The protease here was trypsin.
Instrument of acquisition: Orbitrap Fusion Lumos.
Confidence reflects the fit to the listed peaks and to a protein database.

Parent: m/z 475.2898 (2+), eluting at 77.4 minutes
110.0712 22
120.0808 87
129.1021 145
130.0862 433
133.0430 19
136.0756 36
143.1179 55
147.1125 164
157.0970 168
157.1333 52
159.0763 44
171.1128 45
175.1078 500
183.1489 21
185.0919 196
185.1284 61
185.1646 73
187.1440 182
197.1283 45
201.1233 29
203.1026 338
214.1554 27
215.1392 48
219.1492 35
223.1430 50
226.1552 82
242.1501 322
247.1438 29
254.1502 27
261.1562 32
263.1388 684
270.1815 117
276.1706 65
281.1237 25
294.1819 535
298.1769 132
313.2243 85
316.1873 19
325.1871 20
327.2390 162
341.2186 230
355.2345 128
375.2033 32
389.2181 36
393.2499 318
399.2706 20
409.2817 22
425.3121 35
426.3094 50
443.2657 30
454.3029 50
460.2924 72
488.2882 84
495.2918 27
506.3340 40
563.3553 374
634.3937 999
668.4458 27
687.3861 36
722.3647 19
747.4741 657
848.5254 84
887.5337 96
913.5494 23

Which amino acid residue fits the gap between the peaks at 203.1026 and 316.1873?
For a gap of 113.0847, the match is leucine or isoleucine (L/I), with residue mass 113.0841.

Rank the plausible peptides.
#1 TTIAGIVFK [99%]

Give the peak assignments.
[(147.1125, "y1"), (294.1819, "y2"), (393.2499, "y3"), (506.3340, "y4"), (563.3553, "y5"), (634.3937, "y6"), (747.4741, "y7"), (848.5254, "y8"), (203.1026, "b2"), (316.1873, "b3"), (129.1021, "y1-18"), (130.0862, "y1-17"), (276.1706, "y2-18"), (185.0919, "b2-18"), (298.1769, "b3-18"), (175.1078, "a2"), (143.1179, "int GI-28"), (157.1333, "int IA-28"), (171.1128, "int GI"), (185.1284, "int IA"), (187.1440, "int TI-28"), (197.1283, "int TI-18"), (215.1392, "int TI"), (219.1492, "int VF-28"), (242.1501, "int IAG"), (247.1438, "int VF"), (270.1815, "int GIV"), (341.2186, "int AGIV"), (355.2345, "int IAGI"), (120.0808, "imm(F)")]

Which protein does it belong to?
Proteasome subunit beta (g.23114, A0A1B6H327, Cuerna arida), residues 40 to 48.

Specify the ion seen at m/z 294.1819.
Identity of m/z 294.1819: y2 - the last 2 residues (FK), charge 1+.

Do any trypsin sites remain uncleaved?
None.

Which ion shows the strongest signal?
The identity of the m/z 634.3937 peak is y6: the last 6 residues (AGIVFK), charge 1+.